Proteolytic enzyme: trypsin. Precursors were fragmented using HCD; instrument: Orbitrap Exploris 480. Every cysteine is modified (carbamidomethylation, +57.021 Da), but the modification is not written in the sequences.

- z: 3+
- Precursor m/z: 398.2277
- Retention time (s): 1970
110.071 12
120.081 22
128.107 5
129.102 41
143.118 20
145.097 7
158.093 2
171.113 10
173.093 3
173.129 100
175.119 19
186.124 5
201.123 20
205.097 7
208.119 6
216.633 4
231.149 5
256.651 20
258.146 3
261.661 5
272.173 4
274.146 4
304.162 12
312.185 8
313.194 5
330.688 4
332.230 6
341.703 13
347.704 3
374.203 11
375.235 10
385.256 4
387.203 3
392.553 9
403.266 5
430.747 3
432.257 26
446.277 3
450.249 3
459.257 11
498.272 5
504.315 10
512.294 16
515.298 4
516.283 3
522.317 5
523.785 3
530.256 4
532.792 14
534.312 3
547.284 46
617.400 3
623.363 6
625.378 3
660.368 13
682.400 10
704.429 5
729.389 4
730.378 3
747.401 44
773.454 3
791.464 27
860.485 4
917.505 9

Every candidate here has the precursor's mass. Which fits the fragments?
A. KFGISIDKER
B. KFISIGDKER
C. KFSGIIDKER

A = KFGISIDKER.

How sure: 99%
Fragment matches: {"imm. F": 120.081, "internal GI-CO": 143.118, "y1-NH3": 158.093, "internal GI": 171.113, "y1": 175.119, "internal FG": 205.097, "y3-NH3(2+)": 208.119, "y3(2+)": 216.633, "internal KE": 258.146, "y4(2+)": 274.146, "y2": 304.162, "y5(2+)": 330.688, "y6(2+)": 374.203, "prec-NH3(3+)": 392.553, "y7(2+)": 430.747, "y3": 432.257, "b4": 446.277, "y8-H2O(2+)": 450.249, "y8(2+)": 459.257, "b5-H2O": 515.298, "b5-NH3": 516.283, "y9-H2O(2+)": 523.785, "y4-NH3": 530.256, "y9(2+)": 532.792, "y4": 547.284, "y5": 660.368, "y6-H2O": 729.389, "y6-NH3": 730.378, "y6": 747.401, "y7": 860.485, "y8": 917.505}
Looks chimeric with: TVTVSSLTAGKK (3+), giving b2 201.123, y3 332.230, y4 403.266, y5 504.315, y6 617.400, y7 704.429, y8 791.464